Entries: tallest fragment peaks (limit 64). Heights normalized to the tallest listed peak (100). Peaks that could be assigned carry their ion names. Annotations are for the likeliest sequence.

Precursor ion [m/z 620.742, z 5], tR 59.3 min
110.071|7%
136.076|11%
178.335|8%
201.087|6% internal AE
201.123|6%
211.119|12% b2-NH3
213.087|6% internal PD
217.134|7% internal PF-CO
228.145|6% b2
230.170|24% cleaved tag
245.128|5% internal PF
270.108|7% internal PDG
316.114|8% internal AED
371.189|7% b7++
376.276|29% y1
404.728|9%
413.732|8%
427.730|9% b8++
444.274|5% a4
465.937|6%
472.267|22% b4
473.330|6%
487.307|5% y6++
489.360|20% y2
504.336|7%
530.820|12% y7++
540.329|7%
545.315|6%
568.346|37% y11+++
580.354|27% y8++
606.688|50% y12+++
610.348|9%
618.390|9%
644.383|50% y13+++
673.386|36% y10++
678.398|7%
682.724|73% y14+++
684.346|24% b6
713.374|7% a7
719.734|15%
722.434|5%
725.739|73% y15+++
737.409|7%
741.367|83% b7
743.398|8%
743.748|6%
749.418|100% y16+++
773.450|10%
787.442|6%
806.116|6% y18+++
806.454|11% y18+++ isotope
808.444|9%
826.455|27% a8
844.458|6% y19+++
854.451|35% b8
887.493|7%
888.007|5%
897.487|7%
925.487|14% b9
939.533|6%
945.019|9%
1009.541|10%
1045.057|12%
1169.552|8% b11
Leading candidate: ARPFPDGLAEDIDK(tmt)GEVSARQELK(tmt)
Estimated confidence: 0.99
Elemental formula: C130[13C]8H225N35[15N]2O43 | Calculated monoisotopic mass: 3098.6766 Da | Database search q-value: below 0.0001 | Protein: Elongation factor 2 (EEF2, P13639) | Residues: 606-629 | Measured neutral mass: 3098.674 Da | Residues whose order the peaks leave open: A1-R2, P3-F4, G15-E16, A19-E22

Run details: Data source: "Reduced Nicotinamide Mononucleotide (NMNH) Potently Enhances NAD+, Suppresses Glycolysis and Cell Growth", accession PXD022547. The sample originates from Homo sapiens. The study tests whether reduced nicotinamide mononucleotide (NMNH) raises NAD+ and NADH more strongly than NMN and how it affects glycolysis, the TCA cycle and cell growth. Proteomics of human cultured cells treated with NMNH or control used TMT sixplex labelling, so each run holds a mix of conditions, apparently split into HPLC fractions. The sample: material: cultured cells. For digestion, trypsin was used. Spectra were recorded on Orbitrap Fusion Lumos using HCD fragmentation.